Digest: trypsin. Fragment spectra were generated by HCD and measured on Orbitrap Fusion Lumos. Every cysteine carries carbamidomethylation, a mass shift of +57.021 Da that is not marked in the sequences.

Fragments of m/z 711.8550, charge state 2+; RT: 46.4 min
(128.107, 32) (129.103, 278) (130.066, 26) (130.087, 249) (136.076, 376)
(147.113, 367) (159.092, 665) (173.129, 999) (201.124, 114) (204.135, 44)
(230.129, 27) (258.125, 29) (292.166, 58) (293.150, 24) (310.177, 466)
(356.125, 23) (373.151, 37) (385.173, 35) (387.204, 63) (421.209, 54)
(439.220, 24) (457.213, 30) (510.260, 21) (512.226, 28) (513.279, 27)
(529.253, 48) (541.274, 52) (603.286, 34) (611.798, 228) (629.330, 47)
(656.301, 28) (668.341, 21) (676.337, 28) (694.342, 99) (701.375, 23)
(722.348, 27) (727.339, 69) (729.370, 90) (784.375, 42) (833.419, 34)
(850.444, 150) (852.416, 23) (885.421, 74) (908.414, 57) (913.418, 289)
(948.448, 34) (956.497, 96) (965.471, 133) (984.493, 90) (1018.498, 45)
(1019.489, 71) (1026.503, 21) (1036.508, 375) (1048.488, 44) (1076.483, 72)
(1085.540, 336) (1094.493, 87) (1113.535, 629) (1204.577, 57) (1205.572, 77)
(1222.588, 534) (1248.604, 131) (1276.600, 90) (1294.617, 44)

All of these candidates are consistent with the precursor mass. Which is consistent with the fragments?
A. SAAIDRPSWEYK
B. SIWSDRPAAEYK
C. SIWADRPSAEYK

C (SIWADRPSAEYK). Compare the matched b and y ions: 8 for A, 13 for B and 17 for C.

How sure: 0.99
Annotated peaks: {"y1-18": 129.103, "y1-17": 130.087, "imm. Y": 136.076, "y1": 147.113, "imm. W": 159.092, "a2": 173.129, "b2": 201.124, "internal WA-28": 230.129, "internal WA": 258.125, "y2-18": 292.166, "y2-17": 293.150, "y2": 310.177, "internal WAD": 373.151, "internal PSAE": 385.173, "b3": 387.204, "y3-18": 421.209, "y3": 439.220, "y4": 510.260, "internal WADR": 529.253, "y10-17^2+": 603.286, "y10^2+": 611.798, "y11^2+": 668.341, "y6-18": 676.337, "y6": 694.342, "a6": 701.375, "b6": 729.370, "y7-17": 833.419, "y7": 850.444, "y8-17": 948.448, "a9": 956.497, "y8": 965.471, "b9": 984.493, "y9-18": 1018.498, "y9-17": 1019.489, "y9": 1036.508, "a10": 1085.540, "b10": 1113.535, "y10-18": 1204.577, "y10-17": 1205.572, "y10": 1222.588, "a11": 1248.604, "b11": 1276.600}